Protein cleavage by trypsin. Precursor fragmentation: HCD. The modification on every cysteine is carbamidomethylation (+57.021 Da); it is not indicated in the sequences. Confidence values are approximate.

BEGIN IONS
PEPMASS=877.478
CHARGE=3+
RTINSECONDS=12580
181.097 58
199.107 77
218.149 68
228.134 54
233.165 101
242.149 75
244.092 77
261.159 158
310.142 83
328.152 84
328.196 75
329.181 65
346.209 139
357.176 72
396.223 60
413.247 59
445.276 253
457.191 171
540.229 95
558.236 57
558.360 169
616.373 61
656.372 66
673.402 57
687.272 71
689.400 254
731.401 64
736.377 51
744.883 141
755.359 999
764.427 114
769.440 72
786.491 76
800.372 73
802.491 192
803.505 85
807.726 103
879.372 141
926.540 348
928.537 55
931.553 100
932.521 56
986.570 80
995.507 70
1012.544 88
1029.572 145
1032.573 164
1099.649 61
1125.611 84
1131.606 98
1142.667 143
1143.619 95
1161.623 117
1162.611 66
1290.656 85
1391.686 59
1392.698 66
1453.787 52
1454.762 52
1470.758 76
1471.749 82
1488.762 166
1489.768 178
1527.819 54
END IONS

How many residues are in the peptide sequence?
It has 22 residues.

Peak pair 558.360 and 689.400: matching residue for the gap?
The residue matching the gap of 131.040 is methionine (M), residue mass 131.040.

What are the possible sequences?
[Carbamyl]-LFLQKINELPTEETEIMIVQAK
How sure: 0.90
Alternatives: LFLQK[Carbamyl]INELPTEETEIMIVQAK 0.05

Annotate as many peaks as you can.
ion	m/z
y2	218.149
internal PTE-H2O	310.142
internal PTE	328.152
b5-H2O++	328.196
y3-NH3	329.181
y3	346.209
internal INE	357.176
y4	445.276
internal PTEE	457.191
internal PTEET	558.236
y5	558.360
b5-NH3	656.372
b5	673.402
y6	689.400
y13-NH3++	736.377
y13++	744.883
b6	786.491
y7	802.491
b8-NH3	1012.544
b8	1029.572
y9	1032.573
b9	1142.667
y10-H2O	1143.619
y10	1161.623
y11	1290.656
y13-H2O	1470.758
y13-NH3	1471.749
y13	1488.762
y13 iso1	1489.768

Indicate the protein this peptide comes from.
Bromodomain-containing protein 4 (BRD4, O60885), residues 156 to 177.